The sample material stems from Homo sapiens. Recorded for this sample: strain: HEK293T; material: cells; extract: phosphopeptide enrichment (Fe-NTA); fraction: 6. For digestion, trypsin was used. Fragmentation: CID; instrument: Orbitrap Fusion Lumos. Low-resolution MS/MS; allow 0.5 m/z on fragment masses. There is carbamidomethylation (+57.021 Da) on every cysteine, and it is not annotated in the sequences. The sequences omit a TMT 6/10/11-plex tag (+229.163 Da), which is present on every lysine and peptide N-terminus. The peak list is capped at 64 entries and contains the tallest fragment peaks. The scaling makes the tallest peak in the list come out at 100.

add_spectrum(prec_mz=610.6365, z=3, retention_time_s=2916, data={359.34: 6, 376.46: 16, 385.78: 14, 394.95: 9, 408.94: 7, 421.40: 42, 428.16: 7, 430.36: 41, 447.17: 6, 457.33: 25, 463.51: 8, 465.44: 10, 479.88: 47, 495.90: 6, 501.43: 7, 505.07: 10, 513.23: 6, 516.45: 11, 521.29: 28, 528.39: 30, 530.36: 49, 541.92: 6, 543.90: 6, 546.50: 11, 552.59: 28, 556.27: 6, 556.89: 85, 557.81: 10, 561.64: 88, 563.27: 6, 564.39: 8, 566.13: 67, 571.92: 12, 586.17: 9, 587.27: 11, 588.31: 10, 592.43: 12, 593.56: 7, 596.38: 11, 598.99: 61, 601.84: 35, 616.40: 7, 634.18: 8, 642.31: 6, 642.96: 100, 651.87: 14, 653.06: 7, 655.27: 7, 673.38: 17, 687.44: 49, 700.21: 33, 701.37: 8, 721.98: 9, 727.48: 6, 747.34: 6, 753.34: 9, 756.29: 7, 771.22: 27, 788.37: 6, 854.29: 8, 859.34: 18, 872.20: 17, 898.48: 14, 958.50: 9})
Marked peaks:
y(4)	528.39
y(5) +A	598.99
y(6) +T	700.21
y(7) +A	771.22
y(8) +T	872.20
b(6)	788.37
b(7) +A	859.34
b(8) +V	958.50
b(8)++	479.88
b(9)++ +T	530.36
b(10)++ +A	566.13
b(11)++ +T	616.40
b(12)++ +A	651.87
y(7)-H3PO4	673.38
y(8)-H2O	854.29
b(10)-H2O++	556.89
b(12)-H2O++	642.96
b(14)-H3PO4++	721.98
b(13)++ or b(5)	687.44
y(6) isotope	701.37
Candidate sequences: {"GVMAVTAVTATAAS(+79.97)DR": 0.99}
PTMs: phosphorylation on S14
Theoretical neutral mass: 1828.8957 Da
From protein: Hepatoma-derived growth factor-related protein 2 (HDGFL2, Q7Z4V5)
Location: 124-139
Protein's organism: Homo sapiens
Order taken from the database: G1-T6, A13-R16